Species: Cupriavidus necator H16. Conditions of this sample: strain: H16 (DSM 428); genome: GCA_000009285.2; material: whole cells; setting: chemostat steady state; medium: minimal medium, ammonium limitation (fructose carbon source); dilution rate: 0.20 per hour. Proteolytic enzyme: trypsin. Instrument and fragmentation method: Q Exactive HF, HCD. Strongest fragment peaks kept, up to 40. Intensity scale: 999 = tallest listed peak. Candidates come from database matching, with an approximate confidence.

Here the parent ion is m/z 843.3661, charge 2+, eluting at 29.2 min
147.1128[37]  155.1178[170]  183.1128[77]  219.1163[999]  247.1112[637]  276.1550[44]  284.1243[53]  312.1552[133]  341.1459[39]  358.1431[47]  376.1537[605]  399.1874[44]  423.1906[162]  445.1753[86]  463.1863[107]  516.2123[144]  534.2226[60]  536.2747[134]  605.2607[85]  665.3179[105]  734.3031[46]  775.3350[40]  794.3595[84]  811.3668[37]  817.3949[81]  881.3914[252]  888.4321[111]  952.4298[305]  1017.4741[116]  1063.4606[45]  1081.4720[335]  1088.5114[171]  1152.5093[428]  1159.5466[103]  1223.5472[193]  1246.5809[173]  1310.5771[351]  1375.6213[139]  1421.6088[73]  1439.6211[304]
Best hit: M[Oxidation]VESAAEASEELM[Oxidation]EK
Certainty: 99%
Modified residues: oxidation on M1 and oxidation on M13
Theoretical neutral mass: 1684.7172 Da
Mass error: +0.3 ppm
Matched intensity: 96%
Backbone bonds with an ion: 13 of 14
Neutral mass: 1684.718 Da
Peak identities: 147.1128 (y_1), 183.1128 (b_2-CH4SO), 219.1163 (a_2), 247.1112 (b_2), 276.1550 (y_2), 312.1552 (b_3-CH4SO), 358.1431 (b_3-H2O), 376.1537 (b_3), 399.1874 (b_4-CH4SO), 423.1906 (y_3), 445.1753 (b_4-H2O), 463.1863 (b_4), 516.2123 (b_5-H2O), 534.2226 (b_5), 536.2747 (y_4), 605.2607 (b_6), 665.3179 (y_5), 734.3031 (b_7), 794.3595 (y_6), 811.3668 (p-CH4SO^2), 817.3949 (y_7-CH4SO), 881.3914 (y_7), 888.4321 (y_8-CH4SO), 952.4298 (y_8), 1017.4741 (y_9-CH4SO), 1063.4606 (y_9-H2O), 1081.4720 (y_9), 1088.5114 (y_10-CH4SO), 1152.5093 (y_10), 1159.5466 (y_11-CH4SO), 1223.5472 (y_11), 1246.5809 (y_12-CH4SO), 1310.5771 (y_12), 1375.6213 (y_13-CH4SO), 1421.6088 (y_13-H2O), 1439.6211 (y_13)